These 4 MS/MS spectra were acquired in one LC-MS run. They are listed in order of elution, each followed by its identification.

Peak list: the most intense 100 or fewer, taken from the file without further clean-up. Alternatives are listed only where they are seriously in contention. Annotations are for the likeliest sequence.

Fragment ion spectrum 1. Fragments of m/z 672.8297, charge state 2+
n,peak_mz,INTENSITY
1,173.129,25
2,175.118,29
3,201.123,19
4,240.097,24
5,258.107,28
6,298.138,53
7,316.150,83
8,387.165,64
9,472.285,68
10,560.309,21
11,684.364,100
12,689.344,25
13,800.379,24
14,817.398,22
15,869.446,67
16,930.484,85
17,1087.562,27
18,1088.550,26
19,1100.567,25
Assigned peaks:
ion	m/z
y1	175.118
b2-H2O	240.097
b2	258.107
b3-H2O	387.165
y4	472.285
y6	684.364
y8	869.446
Sequences that fit:
1. EQFAGQPDSPLR, 0.90
Backbone bonds with an ion: 5 of 11
Protein: Ribosomal RNA small subunit methyltransferase E (PA0419, Q9I694)
Likely interfering peptide: VTDVLQEGQEVK (2+, m/z 672.85): b2 201.123, b3 316.150, y6 689.344, y7 817.398, y8 930.484

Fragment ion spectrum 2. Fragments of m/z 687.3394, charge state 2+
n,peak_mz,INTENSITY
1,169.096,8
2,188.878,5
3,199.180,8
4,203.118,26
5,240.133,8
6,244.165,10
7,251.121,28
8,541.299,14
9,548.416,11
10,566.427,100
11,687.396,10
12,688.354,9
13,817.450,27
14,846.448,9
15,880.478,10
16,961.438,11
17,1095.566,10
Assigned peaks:
ion	m/z
y2	244.165
a2	251.121
y5	541.299
y8	880.478
y10	1095.566
Sequences that fit:
1. FMTNPELPAEPK, 0.90
Backbone bonds with an ion: 4 of 11
Protein: Poly(3-hydroxyalkanoic acid) synthase 1 (phaC1, G3XCV5)

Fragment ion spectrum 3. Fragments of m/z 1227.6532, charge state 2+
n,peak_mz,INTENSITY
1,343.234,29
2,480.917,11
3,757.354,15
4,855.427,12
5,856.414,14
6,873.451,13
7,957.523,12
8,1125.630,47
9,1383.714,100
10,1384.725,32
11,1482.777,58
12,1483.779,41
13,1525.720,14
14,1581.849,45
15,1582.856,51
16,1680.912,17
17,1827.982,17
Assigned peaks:
ion	m/z
y3	343.234
b7-NH3	757.354
b8-H2O	855.427
b8-NH3	856.414
b8	873.451
y11	957.523
y13	1125.630
y16	1383.714
y16 isotope	1384.725
y17	1482.777
y17 isotope	1483.779
y18	1581.849
y18 isotope	1582.856
y19	1680.912
y20	1827.982
Sequences that fit:
1. VEGNNLFVVVGNSPAGASVASAAPVK, 0.90
Backbone bonds with an ion: 8 of 25
Protein: Fimbrial assembly protein PilQ (pilQ, P34750)

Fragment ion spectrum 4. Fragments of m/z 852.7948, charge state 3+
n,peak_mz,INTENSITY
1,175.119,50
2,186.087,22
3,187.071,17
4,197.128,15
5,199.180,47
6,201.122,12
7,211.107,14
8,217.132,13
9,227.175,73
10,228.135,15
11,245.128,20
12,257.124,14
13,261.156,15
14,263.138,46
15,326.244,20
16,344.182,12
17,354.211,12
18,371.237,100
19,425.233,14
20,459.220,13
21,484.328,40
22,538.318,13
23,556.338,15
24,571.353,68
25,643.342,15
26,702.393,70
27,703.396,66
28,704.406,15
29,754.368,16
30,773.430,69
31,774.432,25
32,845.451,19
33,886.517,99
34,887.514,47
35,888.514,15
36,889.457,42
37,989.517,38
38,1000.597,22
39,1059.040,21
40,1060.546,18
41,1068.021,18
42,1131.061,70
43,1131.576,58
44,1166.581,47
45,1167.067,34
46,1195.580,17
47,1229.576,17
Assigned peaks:
ion	m/z
y1	175.119
internal DA	187.071
internal PV	197.128
a2	199.180
internal VT	201.122
internal PF-CO	217.132
b2	227.175
internal PF	245.128
b3	326.244
y3-NH3	354.211
y3	371.237
internal PFVD	459.220
y4	484.328
b5-H2O	538.318
b5	556.338
y5	571.353
y6	702.393
y7	773.430
y7 isotope	774.432
y8	886.517
y8 isotope	887.514
y8 2nd isotope	888.514
Sequences that fit:
1. LIVTEPFVDAGTGEQILAMSLPVR, 0.90
Backbone bonds with an ion: 10 of 23
Protein: Methyl-accepting chemotaxis protein PctC (pctC, Q9HW93)

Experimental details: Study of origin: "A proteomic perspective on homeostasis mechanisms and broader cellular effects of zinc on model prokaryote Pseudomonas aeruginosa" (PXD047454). Organism: Pseudomonas aeruginosa PAO1. The digesting enzyme was trypsin. For these measurements the instrument was Q Exactive.